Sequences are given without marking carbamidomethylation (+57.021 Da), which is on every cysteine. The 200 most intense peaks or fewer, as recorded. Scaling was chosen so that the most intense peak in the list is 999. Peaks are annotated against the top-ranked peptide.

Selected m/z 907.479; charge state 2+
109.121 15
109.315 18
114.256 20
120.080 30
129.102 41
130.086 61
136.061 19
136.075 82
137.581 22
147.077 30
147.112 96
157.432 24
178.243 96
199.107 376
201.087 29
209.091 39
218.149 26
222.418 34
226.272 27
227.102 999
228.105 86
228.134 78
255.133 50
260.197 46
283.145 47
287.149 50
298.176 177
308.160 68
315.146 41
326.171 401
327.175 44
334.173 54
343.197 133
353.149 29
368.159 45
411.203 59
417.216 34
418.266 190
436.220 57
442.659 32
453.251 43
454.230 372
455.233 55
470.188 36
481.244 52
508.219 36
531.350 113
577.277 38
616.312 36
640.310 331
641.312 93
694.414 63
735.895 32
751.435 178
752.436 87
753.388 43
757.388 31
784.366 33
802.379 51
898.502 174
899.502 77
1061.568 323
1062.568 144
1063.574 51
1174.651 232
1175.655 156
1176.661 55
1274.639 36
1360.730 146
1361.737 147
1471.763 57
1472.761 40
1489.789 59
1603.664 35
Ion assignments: 147.11 -> y1 | 260.20 -> y2 | 418.27 -> y4 | 531.35 -> y5 | 694.41 -> y6 | 751.44 -> y7 | 898.50 -> y8 | 1061.57 -> y9 | 1174.65 -> y10 | 1360.73 -> y11 | 227.10 -> b2 | 326.17 -> b3 | 454.23 -> b4 | 640.31 -> b5 | 753.39 -> b6 | 129.10 -> y1-H2O | 130.09 -> y1-NH3 | 1471.76 -> y12-NH3 | 735.90 -> y12-H2O^2+ | 209.09 -> b2-H2O | 308.16 -> b3-H2O | 436.22 -> b4-H2O | 199.11 -> a2 | 298.18 -> a3 | 228.13 -> int VQ | 287.15 -> int QW-CO | 315.15 -> int QW | 334.17 -> int GYL | 368.16 -> int YFG | 481.24 -> int LYFG | 120.08 -> immonium F | 136.08 -> immonium Y | 228.11 -> b2 isotope | 327.18 -> b3 isotope | 455.23 -> b4 isotope | 641.31 -> b5 isotope | 752.44 -> y7 isotope | 899.50 -> y8 isotope | 1062.57 -> y9 isotope | 1063.57 -> y9 2nd isotope | 1175.66 -> y10 isotope | 1176.66 -> y10 2nd isotope | 1361.74 -> y11 isotope | 1472.76 -> y12-NH3 isotope
Candidate: [+26.0157]-EAVQWLYFGYLSAIK
Match confidence: 90%
PTMs: an acetaldehyde adduct on the N-terminus | Theoretical neutral mass: 1812.9451 Da | Intensity explained: 84% | Cleavages seen: 12 of 14 | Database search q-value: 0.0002 | Precursor neutral mass: 1812.943 Da

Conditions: The material is from Prevotella intermedia ATCC 25611 = DSM 20706. Experimental condition: strain: ATCC 25611; medium: brain-heart infusion and tryptic soy broth with hemin, vitamin K and cysteine; time: 24 h growth. Protein cleavage by trypsin. The spectra were recorded on Orbitrap Fusion Lumos.